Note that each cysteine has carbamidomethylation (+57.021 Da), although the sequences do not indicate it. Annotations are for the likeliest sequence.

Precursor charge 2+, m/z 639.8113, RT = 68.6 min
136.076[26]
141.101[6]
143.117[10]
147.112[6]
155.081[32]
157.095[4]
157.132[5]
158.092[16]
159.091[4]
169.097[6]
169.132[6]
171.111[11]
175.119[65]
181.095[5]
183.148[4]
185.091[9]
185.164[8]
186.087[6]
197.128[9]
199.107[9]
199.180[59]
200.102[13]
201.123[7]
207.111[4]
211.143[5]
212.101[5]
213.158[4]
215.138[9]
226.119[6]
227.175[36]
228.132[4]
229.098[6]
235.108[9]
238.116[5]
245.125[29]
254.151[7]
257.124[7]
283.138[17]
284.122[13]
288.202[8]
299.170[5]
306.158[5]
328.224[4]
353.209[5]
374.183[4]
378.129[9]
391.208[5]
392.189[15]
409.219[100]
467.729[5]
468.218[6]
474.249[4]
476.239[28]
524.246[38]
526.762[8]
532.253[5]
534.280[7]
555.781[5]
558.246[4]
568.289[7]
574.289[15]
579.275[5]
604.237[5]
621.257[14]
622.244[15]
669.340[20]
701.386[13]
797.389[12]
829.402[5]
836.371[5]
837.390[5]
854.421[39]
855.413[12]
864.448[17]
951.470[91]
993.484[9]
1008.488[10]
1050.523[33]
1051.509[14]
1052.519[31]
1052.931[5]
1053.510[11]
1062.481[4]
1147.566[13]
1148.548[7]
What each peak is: y1 = 175.119 | y2 = 288.202 | y6 = 701.386 | y7 = 864.448 | y8 = 993.484 | y9 = 1050.523 | y10 = 1147.566 | y10++ = 574.289 | b2 = 229.098 | y1-NH3 = 158.092 | Imm-Y = 136.076
Match: MPGEYGNELLR
Conf.: near certain, 99%
Modifications: none
Molecular formula: C55H87N15O18S
Calculated monoisotopic mass: 1277.6074 Da
Bonds covered: 7 of 10
Precursor neutral mass: 1277.608 Da
Order not fixed by the main ion series: G6-L9

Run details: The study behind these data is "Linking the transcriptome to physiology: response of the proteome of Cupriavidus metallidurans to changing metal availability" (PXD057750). Origin (species): Cupriavidus metallidurans CH34. The proteins had been digested by trypsin. Which instrument and fragmentation? Orbitrap Exploris 480 and HCD.